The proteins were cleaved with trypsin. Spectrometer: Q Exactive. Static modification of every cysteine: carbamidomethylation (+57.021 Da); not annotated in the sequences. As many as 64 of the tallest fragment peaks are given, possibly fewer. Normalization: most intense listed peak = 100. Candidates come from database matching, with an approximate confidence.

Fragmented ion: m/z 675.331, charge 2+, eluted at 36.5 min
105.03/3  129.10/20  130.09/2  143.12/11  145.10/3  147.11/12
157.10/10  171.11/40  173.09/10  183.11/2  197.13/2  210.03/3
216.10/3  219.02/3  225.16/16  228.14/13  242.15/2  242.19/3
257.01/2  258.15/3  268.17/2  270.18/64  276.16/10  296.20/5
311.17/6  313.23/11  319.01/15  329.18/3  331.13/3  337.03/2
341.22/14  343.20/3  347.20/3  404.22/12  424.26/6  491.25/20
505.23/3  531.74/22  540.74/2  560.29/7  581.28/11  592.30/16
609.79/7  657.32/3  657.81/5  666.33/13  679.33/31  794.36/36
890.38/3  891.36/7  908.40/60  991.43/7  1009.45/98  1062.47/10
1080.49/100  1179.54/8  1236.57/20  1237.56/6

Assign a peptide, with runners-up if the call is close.
* LGVATNDSTSGAEK (prob. 99%)

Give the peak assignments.
y1-H2O (129.10), y1-NH3 (130.09), a2 (143.12), int. AT-CO (145.10), y1 (147.11), int. GV (157.10), b2 (171.11), int. AT (173.09), int. TN (216.10), int. GVA (228.14), a3 (242.19), y2-H2O (258.15), b3 (270.18), y2 (276.16), a4 (313.23), y3-H2O (329.18), int. TND (331.13), b4 (341.22), y3 (347.20), y4 (404.22), b5-H2O (424.26), y5 (491.25), y10^2 (505.23), y11-H2O^2 (531.74), y11^2 (540.74), y12-H2O^2 (581.28), y6 (592.30), y13-H2O^2 (609.79), parent-H2O^2 (666.33), y7 (679.33), y8 (794.36), y9-NH3 (891.36), y9 (908.40), y10-H2O (991.43), y10 (1009.45), y11-H2O (1062.47), y11 (1080.49), y13 (1236.57)

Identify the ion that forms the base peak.
The peak at m/z 1080.49 belongs to y11, i.e. the last 11 residues (ATNDSTSGAEK), charge 1+.